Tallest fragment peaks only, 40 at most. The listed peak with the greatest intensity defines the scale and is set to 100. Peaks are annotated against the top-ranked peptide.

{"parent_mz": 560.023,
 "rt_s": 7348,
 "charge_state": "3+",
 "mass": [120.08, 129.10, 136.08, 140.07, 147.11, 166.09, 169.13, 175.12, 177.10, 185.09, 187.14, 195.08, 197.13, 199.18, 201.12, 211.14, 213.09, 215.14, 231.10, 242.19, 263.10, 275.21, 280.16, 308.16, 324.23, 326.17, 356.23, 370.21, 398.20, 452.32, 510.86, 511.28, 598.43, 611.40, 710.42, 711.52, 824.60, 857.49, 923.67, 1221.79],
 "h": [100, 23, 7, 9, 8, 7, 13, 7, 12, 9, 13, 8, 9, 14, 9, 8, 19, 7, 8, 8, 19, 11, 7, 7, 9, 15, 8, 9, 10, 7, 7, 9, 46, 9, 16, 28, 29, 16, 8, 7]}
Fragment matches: 147.11 = y1 | 275.21 = y2 | 598.43 = y5 | 711.52 = y6 | 824.60 = y7 | 923.67 = y8 | 510.86 = y9²⁺ | 1221.79 = y12 | 611.40 = y12²⁺ | 231.10 = b2 | 129.10 = y1-H2O | 213.09 = b2-H2O | 326.17 = b3-H2O | 324.23 = int. ILP | 452.32 = int. PLLK
Suggested sequence: ETLISGGPVILPLLKK
How sure: very high, 99%
Modifications: none
Calculated mass: 1677.0440 Da
Intensity explained: 41%
Backbone bonds with an ion: 9 of 15
Precursor neutral mass: 1677.047 Da
Stretches of unproven order: E1-T2, S5-G7, P12-L14

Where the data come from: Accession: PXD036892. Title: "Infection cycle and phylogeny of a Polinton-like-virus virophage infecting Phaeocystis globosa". Sample details: method: Q Exactive HF. The peptides result from digestion with trypsin. MS/MS fragmentation: HCD.